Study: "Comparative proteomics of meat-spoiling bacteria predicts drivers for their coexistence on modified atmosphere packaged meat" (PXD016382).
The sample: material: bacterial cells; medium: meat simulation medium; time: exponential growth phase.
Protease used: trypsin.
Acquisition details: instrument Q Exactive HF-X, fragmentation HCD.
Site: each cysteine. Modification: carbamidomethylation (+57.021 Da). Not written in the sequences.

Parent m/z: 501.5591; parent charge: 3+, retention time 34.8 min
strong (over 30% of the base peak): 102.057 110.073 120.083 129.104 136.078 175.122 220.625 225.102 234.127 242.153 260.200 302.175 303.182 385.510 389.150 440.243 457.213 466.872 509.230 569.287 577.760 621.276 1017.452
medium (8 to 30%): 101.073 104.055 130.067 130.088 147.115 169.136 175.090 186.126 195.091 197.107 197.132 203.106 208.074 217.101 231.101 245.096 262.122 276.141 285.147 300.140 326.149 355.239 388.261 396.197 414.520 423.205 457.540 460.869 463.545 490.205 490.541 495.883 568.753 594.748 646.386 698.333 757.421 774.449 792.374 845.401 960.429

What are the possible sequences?
NFSHGDFEEHGAR
Confidence in the match: 99%

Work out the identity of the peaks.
{"y1": 175.122, "y3": 303.182, "y4": 440.243, "y4^2+": 220.625, "y5": 569.287, "y5^2+": 285.147, "y6": 698.333, "y7": 845.401, "y7^2+": 423.205, "y8": 960.429, "y9": 1017.452, "y9^2+": 509.230, "y10^2+": 577.760, "y10^3+": 385.510, "y11^2+": 621.276, "y11^3+": 414.520, "y12^3+": 463.545, "b2": 262.122, "y5-H2O^2+": 276.141, "y10-H2O^2+": 568.753, "b2-NH3": 245.096, "a2": 234.127, "p-NH3^3+": 495.883, "int(HG)": 195.091, "int(SH-CO)": 197.107, "int(SH)": 225.102, "imm. E": 102.057, "imm. H": 110.073, "imm. F": 120.083}